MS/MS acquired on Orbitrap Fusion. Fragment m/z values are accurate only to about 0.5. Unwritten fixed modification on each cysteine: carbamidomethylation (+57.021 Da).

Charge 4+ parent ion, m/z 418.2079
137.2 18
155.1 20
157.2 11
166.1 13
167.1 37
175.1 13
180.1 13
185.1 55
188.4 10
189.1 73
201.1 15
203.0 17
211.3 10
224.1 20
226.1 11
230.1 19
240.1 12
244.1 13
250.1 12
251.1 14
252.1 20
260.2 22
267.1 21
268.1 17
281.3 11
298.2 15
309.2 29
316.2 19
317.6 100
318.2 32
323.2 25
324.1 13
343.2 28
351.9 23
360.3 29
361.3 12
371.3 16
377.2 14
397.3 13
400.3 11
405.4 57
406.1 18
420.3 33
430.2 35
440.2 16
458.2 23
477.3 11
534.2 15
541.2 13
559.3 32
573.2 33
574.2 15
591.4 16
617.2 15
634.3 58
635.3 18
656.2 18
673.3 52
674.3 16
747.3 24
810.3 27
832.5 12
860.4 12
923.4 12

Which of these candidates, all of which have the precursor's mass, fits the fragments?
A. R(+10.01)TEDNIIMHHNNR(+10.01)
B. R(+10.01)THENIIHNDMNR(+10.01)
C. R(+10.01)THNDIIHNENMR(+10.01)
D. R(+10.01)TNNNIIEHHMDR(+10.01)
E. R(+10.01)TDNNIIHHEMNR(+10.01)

Option: C; peptide: R(+10.01)THNDIIHNENMR(+10.01). For the b and y ions, the match counts are 6 for A, 7 for B, 17 for C, 4 for D and 7 for E.

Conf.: 0.99
Assignments:
mz,ion
167.1,y1-H2O
185.1,y1
240.1,a2
260.2,b4++
316.2,y2
317.6,b5++
377.2,a3
406.1,y6++
430.2,y3
541.2,y4-H2O
559.3,y4
634.3,b5
635.3,b5 isotope
656.2,y5-NH3
673.3,y5
674.3,y5 isotope
747.3,b6
810.3,y6
860.4,b7
923.4,y7